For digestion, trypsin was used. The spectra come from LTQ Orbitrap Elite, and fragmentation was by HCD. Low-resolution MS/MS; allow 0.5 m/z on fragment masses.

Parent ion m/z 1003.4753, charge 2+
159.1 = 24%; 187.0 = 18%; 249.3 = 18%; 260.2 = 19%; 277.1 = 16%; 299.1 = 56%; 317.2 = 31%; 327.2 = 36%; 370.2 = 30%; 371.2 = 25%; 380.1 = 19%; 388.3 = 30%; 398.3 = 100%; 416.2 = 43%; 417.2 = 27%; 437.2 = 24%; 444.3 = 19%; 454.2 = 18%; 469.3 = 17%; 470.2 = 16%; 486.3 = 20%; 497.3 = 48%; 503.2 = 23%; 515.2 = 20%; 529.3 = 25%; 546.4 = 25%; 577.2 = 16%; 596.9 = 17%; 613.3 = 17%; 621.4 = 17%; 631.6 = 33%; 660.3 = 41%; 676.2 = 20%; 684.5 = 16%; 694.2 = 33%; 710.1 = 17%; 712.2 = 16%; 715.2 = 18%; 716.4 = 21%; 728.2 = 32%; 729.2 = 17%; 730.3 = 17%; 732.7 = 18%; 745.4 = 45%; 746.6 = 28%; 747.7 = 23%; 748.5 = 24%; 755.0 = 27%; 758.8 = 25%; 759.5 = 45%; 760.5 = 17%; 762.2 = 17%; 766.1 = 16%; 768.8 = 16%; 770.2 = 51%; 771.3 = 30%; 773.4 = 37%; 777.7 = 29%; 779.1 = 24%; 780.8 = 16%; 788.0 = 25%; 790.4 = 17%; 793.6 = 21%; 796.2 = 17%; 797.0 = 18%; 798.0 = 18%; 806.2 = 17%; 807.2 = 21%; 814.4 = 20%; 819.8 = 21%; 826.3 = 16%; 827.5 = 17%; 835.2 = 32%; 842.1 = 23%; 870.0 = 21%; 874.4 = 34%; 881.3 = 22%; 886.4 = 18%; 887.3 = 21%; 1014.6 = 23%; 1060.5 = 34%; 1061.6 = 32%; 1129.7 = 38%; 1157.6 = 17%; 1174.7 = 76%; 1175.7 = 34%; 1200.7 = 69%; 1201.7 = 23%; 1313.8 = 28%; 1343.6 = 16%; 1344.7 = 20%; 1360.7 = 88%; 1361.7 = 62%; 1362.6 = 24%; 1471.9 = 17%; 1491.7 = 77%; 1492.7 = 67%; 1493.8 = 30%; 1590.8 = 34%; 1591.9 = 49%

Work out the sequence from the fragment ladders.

Converting the precursor at m/z 1003.4753 (2+) to neutral mass gives 2004.936 Da.

y series, reading in from the C-terminus, initial value water plus a proton (19.018):
y2 260.2: +241.2 = a gap (could be K/Q + L/I, in either order)
y3 388.3: +128.1 = K/Q
y4 503.2: +114.9 = D
y5 631.6: +128.4 = K/Q
y6 745.4: +113.8 = N
y7 874.4: +129.0 = E
y8 1060.5: +186.1 = W
y9 1174.7: +114.2 = N
y10 1360.7: +186.0 = W
y11 1491.7: +131.0 = M
y12 1590.8: +99.1 = V
From the final y ion to the whole peptide (MH+): 415.1 = residues left unassigned

b ions, from the N-terminus, starting at a proton (1.007):
b 317.2: +316.2 = residues left unassigned
b 416.2: +99.0 = V
b 515.2: +99.0 = V

Combined: {316.2}VVMWNWEN(K/Q)D(K/Q){241.2}. These steps give only the mass of each gap.

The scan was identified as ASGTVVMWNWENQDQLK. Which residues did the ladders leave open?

Gap 316.2 -> ASGT (316.138)
Gap 241.2 -> LK (241.179)
The whole peptide comes to 2004.936 Da, against 2004.936 measured.

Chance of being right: 99%
Assigned peaks:
y2	260.2
y3	388.3
y4	503.2
y5	631.6
y6	745.4
y7	874.4
y8	1060.5
y9	1174.7
y10	1360.7
y11	1491.7
y12	1590.8
y12^2	796.2
b4	317.2
b5	416.2
b6	515.2
y3-H2O	370.2
y4-NH3	486.3
y9-NH3	1157.6
b4-H2O	299.1
b5-H2O	398.3
b6-H2O	497.3
b8-H2O	814.4
y6 M+1	746.6
y9 M+1	1175.7
y10 M+1	1361.7
y11 M+1	1492.7